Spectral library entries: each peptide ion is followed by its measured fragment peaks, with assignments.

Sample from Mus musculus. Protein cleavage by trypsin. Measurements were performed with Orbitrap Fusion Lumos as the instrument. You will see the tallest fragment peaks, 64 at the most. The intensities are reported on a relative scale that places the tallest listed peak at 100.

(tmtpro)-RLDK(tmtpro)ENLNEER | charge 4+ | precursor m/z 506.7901
304.16 / 100% [y2];
175.12 / 89% [y1];
689.42 / 72% [b3];
1863.00 / 61%;
1518.98 / 56%;
1720.98 / 41% [b9];
774.37 / 31% [y6];
1701.86 / 30%;
305.21 / 29% [cleaved tag];
1335.71 / 29% [y8];
547.25 / 24% [y4];
1456.96 / 24%;
1692.98 / 22% [a9];
1104.70 / 21% [b4-NH3];
1357.85 / 21%;
1591.94 / 19% [b8];
388.29 / 19%;
1362.86 / 18%;
1012.66 / 18%;
660.33 / 17% [y5];
230.17 / 16%;
1012.07 / 15%;
444.29 / 15%;
903.41 / 14% [y7];
1560.85 / 14%;
158.09 / 14% [y1-NH3];
451.32 / 13%;
1347.78 / 12% [b6-NH3];
1175.58 / 12%;
1845.97 / 11%;
489.32 / 11%;
548.37 / 11%;
1449.90 / 11% [a7];
672.40 / 10% [b3-NH3];
1198.70 / 10%;
1684.84 / 10%;
233.18 / 9%;
1364.81 / 9% [b6];
1729.85 / 9%;
530.22 / 9% [y4-NH3];
2007.11 / 9%;
323.22 / 9%;
269.12 / 8%;
994.60 / 8%;
408.26 / 8%;
1436.82 / 8%;
110.07 / 8%;
757.34 / 8% [y6-NH3];
112.09 / 8% [Imm-R-NH3];
1890.99 / 8%;
433.20 / 7% [y3];
1250.77 / 7% [b5];
296.71 / 7%;
1196.70 / 7%;
557.37 / 7% [b2-NH3];
1431.80 / 6%;
1477.90 / 6% [b7];
446.28 / 6%;
521.98 / 6%;
116.07 / 6%;
321.21 / 6%;
661.89 / 5%;
315.69 / 5%;
780.42 / 5%
Match confidence: near certain, 99%

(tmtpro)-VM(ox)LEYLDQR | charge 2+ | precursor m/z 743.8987
303.18 / 100% [y2];
1422.79 / 60%;
1262.65 / 27%;
376.29 / 23% [a1];
175.12 / 21% [y1];
404.28 / 20% [b1];
1120.62 / 19% [b7-CH4SO];
643.35 / 16%;
305.21 / 16% [cleaved tag];
1017.55 / 16%;
451.32 / 15%;
847.56 / 14%;
230.17 / 14%;
640.33 / 13%;
321.21 / 12%;
1261.66 / 11%;
505.33 / 11%;
286.15 / 10% [y2-NH3];
870.48 / 9%;
1019.52 / 9% [y8-CH4SO];
707.35 / 9%;
806.42 / 8%;
120.08 / 8%;
729.45 / 8% [b4-CH4SO];
319.19 / 8%;
548.37 / 7%;
136.08 / 7% [Imm-Y];
793.44 / 6% [b4];
892.51 / 6% [b5-CH4SO];
694.35 / 6% [y5];
1081.55 / 6%;
110.07 / 6%;
388.16 / 6%;
487.32 / 5% [b2-CH4SO];
246.16 / 5%;
936.48 / 5% [y7];
392.25 / 5%;
233.18 / 5%;
522.36 / 5%;
276.13 / 5%;
934.47 / 5%;
1325.67 / 5%;
1184.62 / 4% [b7];
574.35 / 4%;
556.32 / 4%;
388.29 / 4%;
520.34 / 3%;
736.38 / 3%;
956.51 / 3% [b5];
418.20 / 3% [y3];
285.17 / 3% [y2-H2O];
181.10 / 3%;
1116.61 / 3%;
281.18 / 3%;
288.09 / 3%;
676.86 / 3%;
664.40 / 3% [b3];
650.45 / 3%;
551.32 / 3% [b2];
783.41 / 3%;
418.30 / 3%;
685.42 / 3%;
390.27 / 3%;
418.26 / 3%
Match confidence: near certain, 99%

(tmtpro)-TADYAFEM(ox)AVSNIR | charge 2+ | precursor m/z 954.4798
1843.95 / 100%;
1252.63 / 68% [y11-CH4SO];
1683.81 / 61%;
592.33 / 34% [b3];
742.42 / 22% [y7-CH4SO];
826.43 / 21% [b5];
406.26 / 17% [b1];
175.12 / 16% [y1];
1438.70 / 15% [y13-CH4SO];
1089.57 / 14% [y10-CH4SO];
1682.82 / 14%;
945.50 / 12% [a6];
230.17 / 11%;
755.39 / 11% [b4];
973.49 / 11% [b6];
1102.54 / 11% [b7];
321.21 / 11%;
1670.81 / 10%;
1539.73 / 10%;
657.37 / 10%;
659.38 / 10% [y6];
305.21 / 10% [cleaved tag];
1614.78 / 9%;
1317.64 / 9%;
1018.53 / 9% [y9-CH4SO];
120.08 / 8% [Imm-F];
1665.80 / 8%;
1439.68 / 8%;
913.97 / 8%;
1668.79 / 8%;
477.30 / 8% [b2];
588.34 / 7% [y5];
740.40 / 7%;
871.47 / 7%;
853.48 / 7%;
489.28 / 7% [y4];
770.60 / 6%;
901.46 / 6%;
1074.54 / 6% [a7];
487.25 / 6%;
263.79 / 6%;
727.40 / 6% [a4];
726.55 / 6%;
178.30 / 6%;
684.33 / 6%;
579.52 / 6%;
1357.08 / 5%;
253.03 / 5%;
699.76 / 5%;
218.18 / 5%;
296.91 / 5%;
672.28 / 5%;
243.05 / 5%;
138.37 / 5%;
113.17 / 4%;
117.19 / 3%;
141.84 / 3%;
115.92 / 3%
Match confidence: near certain, 99%